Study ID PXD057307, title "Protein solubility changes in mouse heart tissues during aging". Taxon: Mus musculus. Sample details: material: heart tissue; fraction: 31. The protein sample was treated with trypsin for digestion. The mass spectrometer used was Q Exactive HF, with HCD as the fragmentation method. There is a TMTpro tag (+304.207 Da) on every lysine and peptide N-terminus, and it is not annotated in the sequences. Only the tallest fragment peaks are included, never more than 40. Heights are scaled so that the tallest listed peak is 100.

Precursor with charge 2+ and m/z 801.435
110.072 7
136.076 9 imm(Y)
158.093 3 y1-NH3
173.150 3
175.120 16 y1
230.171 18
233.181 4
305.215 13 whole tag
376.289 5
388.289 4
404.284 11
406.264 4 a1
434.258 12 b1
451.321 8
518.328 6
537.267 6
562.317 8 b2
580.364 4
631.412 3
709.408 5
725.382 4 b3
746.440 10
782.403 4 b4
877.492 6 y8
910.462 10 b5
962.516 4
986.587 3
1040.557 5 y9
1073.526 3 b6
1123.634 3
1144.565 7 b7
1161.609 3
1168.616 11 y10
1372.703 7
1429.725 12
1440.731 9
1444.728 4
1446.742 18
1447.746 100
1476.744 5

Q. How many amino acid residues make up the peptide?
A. Number of residues: 11.

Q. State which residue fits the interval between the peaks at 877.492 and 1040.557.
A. For a gap of 163.065, the match is tyrosine (Y), with residue mass 163.063.

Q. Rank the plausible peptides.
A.
  EQYGQYALAVR (confident, 99%)

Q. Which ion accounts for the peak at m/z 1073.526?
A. The peak at m/z 1073.526 is b6: the first 6 residues (EQYGQY), charge 1+.

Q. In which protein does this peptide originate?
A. Desmoglein-1 (DSG1, Q02413, Homo sapiens), residues 228 to 238.